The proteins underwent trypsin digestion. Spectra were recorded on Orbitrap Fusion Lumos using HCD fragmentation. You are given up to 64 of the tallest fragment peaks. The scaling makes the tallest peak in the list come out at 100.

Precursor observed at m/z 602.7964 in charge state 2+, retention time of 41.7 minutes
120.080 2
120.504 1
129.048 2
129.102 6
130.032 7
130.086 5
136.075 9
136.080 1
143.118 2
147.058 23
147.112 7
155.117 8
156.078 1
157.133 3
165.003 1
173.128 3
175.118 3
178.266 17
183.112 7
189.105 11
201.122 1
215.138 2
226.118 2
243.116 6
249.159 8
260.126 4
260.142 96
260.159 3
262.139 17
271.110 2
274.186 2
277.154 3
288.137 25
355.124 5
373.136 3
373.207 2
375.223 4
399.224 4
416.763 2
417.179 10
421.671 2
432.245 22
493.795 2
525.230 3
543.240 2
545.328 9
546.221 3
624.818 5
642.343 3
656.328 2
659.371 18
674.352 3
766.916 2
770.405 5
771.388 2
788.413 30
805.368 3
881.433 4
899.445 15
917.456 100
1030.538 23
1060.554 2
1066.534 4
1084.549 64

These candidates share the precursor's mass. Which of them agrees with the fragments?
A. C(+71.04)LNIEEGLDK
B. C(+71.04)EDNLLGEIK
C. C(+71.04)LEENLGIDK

Answer: C

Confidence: 90%
What each peak is: 147.112 is y1; 262.139 is y2; 375.223 is y3; 432.245 is y4; 545.328 is y5; 659.371 is y6; 788.413 is y7; 917.456 is y8; 1030.538 is y9; 288.137 is b2; 417.179 is b3; 546.221 is b4; 129.102 is y1-18; 130.086 is y1-17; 642.343 is y6-17; 770.405 is y7-18; 771.388 is y7-17; 899.445 is y8-18; 147.058 is a1; 260.142 is a2; 355.124 is EEN-18 internal; 373.136 is EEN internal; 399.224 is LGID internal